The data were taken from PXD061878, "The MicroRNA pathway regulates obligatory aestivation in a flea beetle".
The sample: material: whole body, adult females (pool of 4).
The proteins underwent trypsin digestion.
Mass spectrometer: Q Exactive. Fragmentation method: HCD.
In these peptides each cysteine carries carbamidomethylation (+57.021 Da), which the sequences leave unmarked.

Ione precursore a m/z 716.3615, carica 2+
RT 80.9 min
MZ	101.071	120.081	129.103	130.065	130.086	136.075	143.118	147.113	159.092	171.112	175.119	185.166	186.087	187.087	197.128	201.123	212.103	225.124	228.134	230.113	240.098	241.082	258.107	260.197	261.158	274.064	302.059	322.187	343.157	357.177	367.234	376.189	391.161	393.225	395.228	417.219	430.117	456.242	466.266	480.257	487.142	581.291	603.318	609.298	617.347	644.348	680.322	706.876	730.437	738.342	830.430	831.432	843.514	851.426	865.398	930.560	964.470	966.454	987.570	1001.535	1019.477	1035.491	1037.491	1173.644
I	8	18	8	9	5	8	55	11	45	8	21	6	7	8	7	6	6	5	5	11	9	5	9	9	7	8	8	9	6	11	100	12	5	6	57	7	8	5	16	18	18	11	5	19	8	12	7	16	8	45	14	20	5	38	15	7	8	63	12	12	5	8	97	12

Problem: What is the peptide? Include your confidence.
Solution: {"[Gln->pyro-Glu]-QIGIADIEESAFR": 0.99}

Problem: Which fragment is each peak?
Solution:
101.071	Imm-Q
120.081	Imm-F
143.118	IG-28 internal
171.112	IG internal
175.119	y1
197.128	a2
225.124	b2
322.187	y2
357.177	GIAD internal
367.234	a4
393.225	y3
395.228	b4
466.266	b5
480.257	y4
581.291	b6
609.298	y5
738.342	y6
851.426	y7
966.454	y8
1019.477	y9-18
1037.491	y9